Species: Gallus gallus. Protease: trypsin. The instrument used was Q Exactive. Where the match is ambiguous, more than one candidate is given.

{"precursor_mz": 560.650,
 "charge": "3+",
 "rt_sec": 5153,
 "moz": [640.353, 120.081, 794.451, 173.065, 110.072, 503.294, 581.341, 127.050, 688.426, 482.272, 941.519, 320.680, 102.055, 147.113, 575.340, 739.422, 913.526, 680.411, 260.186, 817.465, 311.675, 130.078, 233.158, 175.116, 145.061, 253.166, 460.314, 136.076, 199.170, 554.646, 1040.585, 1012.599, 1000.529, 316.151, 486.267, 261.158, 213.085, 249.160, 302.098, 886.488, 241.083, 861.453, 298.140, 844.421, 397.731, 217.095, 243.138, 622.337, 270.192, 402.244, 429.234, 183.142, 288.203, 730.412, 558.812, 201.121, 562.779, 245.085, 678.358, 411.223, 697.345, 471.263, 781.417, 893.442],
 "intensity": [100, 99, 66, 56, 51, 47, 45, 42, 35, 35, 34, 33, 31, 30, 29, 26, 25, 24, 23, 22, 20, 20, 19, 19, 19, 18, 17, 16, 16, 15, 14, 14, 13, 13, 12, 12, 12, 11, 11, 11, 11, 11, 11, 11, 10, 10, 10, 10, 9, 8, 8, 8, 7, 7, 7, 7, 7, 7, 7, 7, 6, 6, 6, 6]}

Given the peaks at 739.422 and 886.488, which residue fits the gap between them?
The separation is 147.066, consistent with phenylalanine (F) at residue mass 147.068.

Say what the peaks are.
y(2) +LR	288.203
y(3) +N	402.244
y(4) +T	503.294
y(5) +H	640.353
y(5) 2+	320.680
y(6) +V	739.422
y(7) +F	886.488
y(8) +N	1000.529
b(2) +IR	270.192
b(4) +PD	482.272
b(5) +V	581.341
b(6) +V	680.411
b(7) +N	794.451
b(7) 2+	397.731
b(8) +F	941.519
b(8) 2+	471.263
b(9) +V	1040.585
y(4)-NH3	486.267
y(5)-H2O	622.337
y(5)-H2O 2+	311.675
b(2)-NH3	253.166
a(8)	913.526
a(9)	1012.599
parent-H2O 3+	554.646
internal PD	213.085
internal PDVV	411.223
imm(H)	110.072
imm(F)	120.081

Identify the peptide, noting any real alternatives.
IRPDVVNFVHTNLR (prob. 99%)

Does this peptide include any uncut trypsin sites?
No missed cleavages.

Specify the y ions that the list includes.
y2, y3, y4, y5, y6, y7 and y8.

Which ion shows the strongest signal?
The peak at m/z 640.353 is y(5): the last 5 residues (HTNLR), charge 1+.

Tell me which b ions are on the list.
b2, b4, b5, b6, b7, b8 and b9.